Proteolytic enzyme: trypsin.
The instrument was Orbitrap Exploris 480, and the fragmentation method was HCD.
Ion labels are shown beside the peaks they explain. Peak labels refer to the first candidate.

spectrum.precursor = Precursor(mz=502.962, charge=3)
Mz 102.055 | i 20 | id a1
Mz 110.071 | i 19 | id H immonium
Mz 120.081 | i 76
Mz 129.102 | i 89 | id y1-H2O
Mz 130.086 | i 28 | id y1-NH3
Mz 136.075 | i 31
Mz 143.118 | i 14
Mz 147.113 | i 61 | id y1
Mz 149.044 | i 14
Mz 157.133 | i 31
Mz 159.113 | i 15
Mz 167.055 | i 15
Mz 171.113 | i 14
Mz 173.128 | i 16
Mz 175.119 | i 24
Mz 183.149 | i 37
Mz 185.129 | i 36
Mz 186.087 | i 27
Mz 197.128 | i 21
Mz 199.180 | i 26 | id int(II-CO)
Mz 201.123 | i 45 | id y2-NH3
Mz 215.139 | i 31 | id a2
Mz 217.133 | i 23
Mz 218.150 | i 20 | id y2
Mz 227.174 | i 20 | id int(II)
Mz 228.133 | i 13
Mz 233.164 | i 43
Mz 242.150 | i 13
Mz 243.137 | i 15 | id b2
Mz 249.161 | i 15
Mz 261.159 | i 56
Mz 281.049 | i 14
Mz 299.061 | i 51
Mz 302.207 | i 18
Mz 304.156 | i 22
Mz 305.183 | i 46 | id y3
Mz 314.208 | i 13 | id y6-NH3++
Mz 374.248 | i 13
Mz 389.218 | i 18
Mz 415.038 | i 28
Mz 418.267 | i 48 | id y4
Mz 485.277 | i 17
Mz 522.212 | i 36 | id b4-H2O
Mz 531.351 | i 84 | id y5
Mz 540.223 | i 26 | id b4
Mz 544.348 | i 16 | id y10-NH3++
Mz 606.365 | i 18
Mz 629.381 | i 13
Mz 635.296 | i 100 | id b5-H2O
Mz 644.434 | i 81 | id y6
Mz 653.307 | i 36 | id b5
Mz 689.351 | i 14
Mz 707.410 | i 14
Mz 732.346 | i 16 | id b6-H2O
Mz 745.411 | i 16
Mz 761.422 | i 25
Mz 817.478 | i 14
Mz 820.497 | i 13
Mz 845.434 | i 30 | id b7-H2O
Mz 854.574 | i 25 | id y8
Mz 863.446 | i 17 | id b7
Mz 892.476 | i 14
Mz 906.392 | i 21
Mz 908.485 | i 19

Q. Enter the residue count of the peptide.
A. It contains 13 residues.

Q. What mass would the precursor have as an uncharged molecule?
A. The calculation (m/z − 1.00728) × 3 returns 1505.864 Da.

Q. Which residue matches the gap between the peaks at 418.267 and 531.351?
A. With a residue mass of 113.084, leucine or isoleucine (L/I) matches the gap of 113.084.

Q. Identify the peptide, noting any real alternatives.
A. EIC(+57.02)HIPIILLSAK
How sure: very strong

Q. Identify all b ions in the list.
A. b2, b4, b5 and b7.

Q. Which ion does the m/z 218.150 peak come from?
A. m/z 218.150: y2, the last 2 residues (AK), charge 1+.